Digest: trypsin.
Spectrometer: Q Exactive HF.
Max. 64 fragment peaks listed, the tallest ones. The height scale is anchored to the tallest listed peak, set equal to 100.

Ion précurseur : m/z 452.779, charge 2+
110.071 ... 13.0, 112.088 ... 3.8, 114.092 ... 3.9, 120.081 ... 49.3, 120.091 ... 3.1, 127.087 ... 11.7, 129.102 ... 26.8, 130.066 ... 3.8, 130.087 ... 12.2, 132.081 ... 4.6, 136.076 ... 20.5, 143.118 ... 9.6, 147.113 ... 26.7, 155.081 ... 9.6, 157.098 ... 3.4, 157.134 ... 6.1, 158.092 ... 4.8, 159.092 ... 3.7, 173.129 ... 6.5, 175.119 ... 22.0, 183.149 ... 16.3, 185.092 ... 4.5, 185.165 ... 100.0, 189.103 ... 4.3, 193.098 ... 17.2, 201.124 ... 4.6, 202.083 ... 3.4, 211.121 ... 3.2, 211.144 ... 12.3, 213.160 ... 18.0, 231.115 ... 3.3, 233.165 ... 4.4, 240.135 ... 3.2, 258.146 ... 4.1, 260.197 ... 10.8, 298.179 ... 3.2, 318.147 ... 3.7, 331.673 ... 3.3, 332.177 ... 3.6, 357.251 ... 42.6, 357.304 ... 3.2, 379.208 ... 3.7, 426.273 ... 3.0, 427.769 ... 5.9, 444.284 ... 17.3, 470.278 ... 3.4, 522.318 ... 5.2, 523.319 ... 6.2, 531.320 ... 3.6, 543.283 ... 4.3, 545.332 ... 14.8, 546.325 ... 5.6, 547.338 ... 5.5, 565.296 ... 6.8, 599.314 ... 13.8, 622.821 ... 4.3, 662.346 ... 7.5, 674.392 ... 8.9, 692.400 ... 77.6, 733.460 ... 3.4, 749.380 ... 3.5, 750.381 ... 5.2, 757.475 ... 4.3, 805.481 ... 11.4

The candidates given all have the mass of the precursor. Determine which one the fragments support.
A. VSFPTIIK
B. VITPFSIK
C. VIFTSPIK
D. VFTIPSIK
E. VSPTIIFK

Final answer: C, VIFTSPIK.

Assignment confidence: almost certain, 99%
Peak assignments: 120.081 immonium F; 129.102 y1-H2O; 130.087 y1-NH3; 147.113 y1; 157.098 internal SP-CO; 183.149 internal PI-CO; 185.092 internal SP; 185.165 a2; 211.144 internal PI; 213.160 b2; 260.197 y2; 298.179 internal SPI; 357.251 y3; 426.273 y4-H2O; 444.284 y4; 545.332 y5; 674.392 y6-H2O; 692.400 y6; 805.481 y7